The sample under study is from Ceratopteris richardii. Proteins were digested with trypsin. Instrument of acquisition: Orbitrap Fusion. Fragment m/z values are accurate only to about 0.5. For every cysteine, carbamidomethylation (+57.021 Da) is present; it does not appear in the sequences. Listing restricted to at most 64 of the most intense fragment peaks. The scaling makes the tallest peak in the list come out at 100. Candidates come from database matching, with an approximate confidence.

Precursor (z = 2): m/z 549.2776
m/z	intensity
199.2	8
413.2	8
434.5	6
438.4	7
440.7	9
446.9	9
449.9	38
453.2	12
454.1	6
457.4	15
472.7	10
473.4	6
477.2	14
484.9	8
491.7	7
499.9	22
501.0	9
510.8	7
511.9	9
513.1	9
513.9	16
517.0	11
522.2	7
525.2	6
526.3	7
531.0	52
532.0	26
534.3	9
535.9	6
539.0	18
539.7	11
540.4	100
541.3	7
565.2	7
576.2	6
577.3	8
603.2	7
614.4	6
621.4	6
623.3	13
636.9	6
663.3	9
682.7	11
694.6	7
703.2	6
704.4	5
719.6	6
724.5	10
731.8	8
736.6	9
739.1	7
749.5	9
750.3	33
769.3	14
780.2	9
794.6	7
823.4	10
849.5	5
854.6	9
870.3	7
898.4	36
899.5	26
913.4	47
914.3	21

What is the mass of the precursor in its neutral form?
1096.541 Da, the result of (m/z minus 1.00728) times 2.

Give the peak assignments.
y4: 477.2
y5: 576.2
y6: 663.3
y7: 750.3
y8: 913.4
y8^2+: 457.4
b5: 522.2
b6: 621.4
b6-18: 603.2
precursor-18^2+: 540.4
y8 M+1: 914.3

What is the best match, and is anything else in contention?
LAYSSVENSK
Certainty: 99%
Alternatives: none in contention

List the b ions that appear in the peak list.
b5 and b6.

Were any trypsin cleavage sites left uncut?
Count: 0.

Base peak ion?
For m/z 540.4, the assignment is precursor-18^2+: the whole peptide after loss of water.